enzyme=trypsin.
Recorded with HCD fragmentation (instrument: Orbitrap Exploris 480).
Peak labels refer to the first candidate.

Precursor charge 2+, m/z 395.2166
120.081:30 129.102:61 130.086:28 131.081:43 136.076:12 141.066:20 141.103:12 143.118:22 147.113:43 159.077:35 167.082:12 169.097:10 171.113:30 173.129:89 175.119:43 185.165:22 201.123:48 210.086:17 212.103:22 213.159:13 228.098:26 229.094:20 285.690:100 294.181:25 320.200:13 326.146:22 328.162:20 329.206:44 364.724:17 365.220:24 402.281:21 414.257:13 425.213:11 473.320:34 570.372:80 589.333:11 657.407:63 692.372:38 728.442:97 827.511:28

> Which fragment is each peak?
147.113 y_1 +K, 294.181 y_2 +F, 365.220 y_3 +A, 692.372 y_6 +NNV, 212.103 b_2 +PN, 326.146 b_3 +N, 425.213 b_4 +V, 129.102 y_1-H2O, 130.086 y_1-NH3, 120.081 imm F

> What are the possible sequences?
PNNVAFK
Match confidence: very high
Close rivals: none in contention

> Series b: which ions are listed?
b2, b3 and b4.

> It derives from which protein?
Mitochondrial porin (POR1, A0ABP0C614, Sporothrix eucalyptigena), residues 36 to 42 (shared; other genes: 1).

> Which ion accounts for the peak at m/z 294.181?
m/z 294.181 is identified as y_2, representing the last 2 residues (FK), charge 1+.